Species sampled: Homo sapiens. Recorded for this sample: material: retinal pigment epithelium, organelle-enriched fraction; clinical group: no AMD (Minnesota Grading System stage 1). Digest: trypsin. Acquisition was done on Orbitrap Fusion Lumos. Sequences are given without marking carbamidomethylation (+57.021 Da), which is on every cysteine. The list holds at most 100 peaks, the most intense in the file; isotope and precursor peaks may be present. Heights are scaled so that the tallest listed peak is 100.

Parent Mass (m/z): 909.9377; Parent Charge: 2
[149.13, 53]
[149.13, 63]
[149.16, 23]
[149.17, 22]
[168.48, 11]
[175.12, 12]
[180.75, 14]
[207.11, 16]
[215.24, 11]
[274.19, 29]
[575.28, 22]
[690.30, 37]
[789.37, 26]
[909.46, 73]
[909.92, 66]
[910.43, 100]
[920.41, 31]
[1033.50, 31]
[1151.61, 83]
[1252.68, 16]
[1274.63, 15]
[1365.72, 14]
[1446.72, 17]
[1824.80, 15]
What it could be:
1) LMQGDQILMVN[Deamidated]GEDVR | 0.99
Formula: C75H127N21O27S2; Monoisotopic mass: 1817.8652 Da; Error: -2.4 ppm; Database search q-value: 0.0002; From protein: Multiple PDZ domain protein (MPDZ, O75970); Location: 1766-1781; Taxon: Homo sapiens; Neutral mass: 1817.861 Da; Stretches of unproven order: L1-Q3, G4-D5, Q6-I7, G12-D14
Identified fragments: y_1 175.12, y_2 274.19, y_5 575.28, y_6 690.30, y_7 789.37, y_8 920.41, y_9 1033.50, y_11 1274.63, y_13 1446.72